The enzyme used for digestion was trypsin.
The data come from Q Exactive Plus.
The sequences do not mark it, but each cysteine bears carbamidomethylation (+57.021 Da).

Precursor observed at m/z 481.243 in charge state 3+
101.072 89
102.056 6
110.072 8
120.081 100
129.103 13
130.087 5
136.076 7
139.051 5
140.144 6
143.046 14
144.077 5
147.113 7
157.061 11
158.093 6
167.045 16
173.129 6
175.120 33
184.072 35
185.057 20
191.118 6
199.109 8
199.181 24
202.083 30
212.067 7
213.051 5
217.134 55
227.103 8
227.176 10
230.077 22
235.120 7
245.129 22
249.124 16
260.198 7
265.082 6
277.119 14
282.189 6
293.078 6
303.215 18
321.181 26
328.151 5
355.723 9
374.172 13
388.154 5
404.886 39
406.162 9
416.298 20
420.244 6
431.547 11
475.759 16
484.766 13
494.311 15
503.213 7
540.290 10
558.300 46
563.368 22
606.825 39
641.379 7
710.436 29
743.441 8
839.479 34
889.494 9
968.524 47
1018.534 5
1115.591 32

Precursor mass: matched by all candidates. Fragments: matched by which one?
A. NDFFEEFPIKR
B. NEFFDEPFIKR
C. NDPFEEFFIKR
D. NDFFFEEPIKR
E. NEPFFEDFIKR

C, which is NDPFEEFFIKR. Matched fragment ions of the b and y series: 5 for A, 5 for B, 15 for C, 5 for D and 5 for E.

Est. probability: 99%
Ion assignments:
immonium E: 102.056
immonium F: 120.081
y1-NH3: 158.093
y1: 175.120
a2: 202.083
b2-H2O: 212.067
b2-NH3: 213.051
internal PF-CO: 217.134
b2: 230.077
internal PF: 245.129
internal FE-CO: 249.124
internal FE: 277.119
y4²⁺: 282.189
y2: 303.215
y5²⁺: 355.723
internal PFE: 374.172
internal FEE-H2O: 388.154
y9³⁺: 404.886
internal FEE: 406.162
y3: 416.298
y6²⁺: 420.244
y7-H2O²⁺: 475.759
y7²⁺: 484.766
internal PFEE: 503.213
y8²⁺: 558.300
y4: 563.368
y9²⁺: 606.825
y5: 710.436
y6: 839.479
y7: 968.524
y8: 1115.591